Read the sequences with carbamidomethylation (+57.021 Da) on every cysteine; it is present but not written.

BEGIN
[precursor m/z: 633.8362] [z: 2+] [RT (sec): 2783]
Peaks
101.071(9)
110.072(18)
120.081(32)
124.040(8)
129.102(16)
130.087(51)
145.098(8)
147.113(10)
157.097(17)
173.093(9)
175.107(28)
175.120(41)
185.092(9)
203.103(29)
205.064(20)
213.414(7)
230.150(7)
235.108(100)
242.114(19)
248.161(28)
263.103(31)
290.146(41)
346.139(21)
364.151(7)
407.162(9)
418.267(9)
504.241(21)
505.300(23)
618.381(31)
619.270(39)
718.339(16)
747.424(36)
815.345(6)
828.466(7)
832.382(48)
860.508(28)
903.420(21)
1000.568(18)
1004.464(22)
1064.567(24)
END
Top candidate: TTGM[+15.9949]LELSGITK (99%)
Modifications: oxidation on M4
Chemical formula: C53H95N13O20S
Monoisotopic mass: 1265.6537 Da
Precursor mass error: +3.3 ppm
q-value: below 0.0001
Precursor neutral mass: 1265.658 Da
Order not shown by the fragments: G3-M4, G9-I10
Assigned peaks:
129.10 y1-H2O
130.09 y1-NH3
147.11 y1
175.11 a2
185.09 b2-H2O
203.10 b2
230.15 y2-H2O
242.11 b3-H2O
248.16 y2
407.16 b4
418.27 y4
505.30 y5
618.38 y6
747.42 y7
860.51 y8
1000.57 y10-CH4SO
1064.57 y10

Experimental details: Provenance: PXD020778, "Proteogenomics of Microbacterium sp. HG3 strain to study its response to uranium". Sample: Microbacterium sp. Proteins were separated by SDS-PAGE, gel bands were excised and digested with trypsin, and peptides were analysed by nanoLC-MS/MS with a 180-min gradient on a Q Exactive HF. Sample details: strain: HG3. Cleavage enzyme: trypsin. MS instrument: Q Exactive HF.